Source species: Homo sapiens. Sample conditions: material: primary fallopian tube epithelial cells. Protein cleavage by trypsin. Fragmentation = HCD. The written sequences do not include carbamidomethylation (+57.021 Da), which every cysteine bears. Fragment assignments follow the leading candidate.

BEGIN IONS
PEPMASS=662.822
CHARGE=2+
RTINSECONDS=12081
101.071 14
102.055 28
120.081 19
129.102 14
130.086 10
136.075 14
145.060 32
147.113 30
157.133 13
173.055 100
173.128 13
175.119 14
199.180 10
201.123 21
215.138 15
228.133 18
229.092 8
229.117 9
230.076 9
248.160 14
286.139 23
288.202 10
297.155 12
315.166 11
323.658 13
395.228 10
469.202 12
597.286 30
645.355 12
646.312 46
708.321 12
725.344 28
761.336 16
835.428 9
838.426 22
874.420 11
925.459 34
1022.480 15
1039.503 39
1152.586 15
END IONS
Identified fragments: 147.113 y1, 248.160 y2, 395.228 y3, 597.286 y5, 725.344 y6, 838.426 y7, 925.459 y8, 1039.503 y9, 1152.586 y10, 173.055 b1, 286.139 b2, 129.102 y1-H2O, 130.086 y1-NH3, 708.321 y6-NH3, 1022.480 y9-NH3, 469.202 b4-H2O, 145.060 a1, 173.128 internal SL-CO, 201.123 internal SL, 228.133 internal IN, 297.155 internal INS-H2O, 315.166 internal INS, 101.071 Q immonium, 102.055 E immonium, 120.081 F immonium
Sequence: (+43.01)-EINSLQSDFTK [very strong, 99%]
Formula: C56H89N15O22 | Intensity explained: 73% | Backbone bonds with an ion: 9 of 10 | Source protein: Laminin subunit alpha-3 (LAMA3, Q16787) | Position in protein: 2072-2082 | Protein's organism: Homo sapiens | Measured neutral mass: 1323.629 Da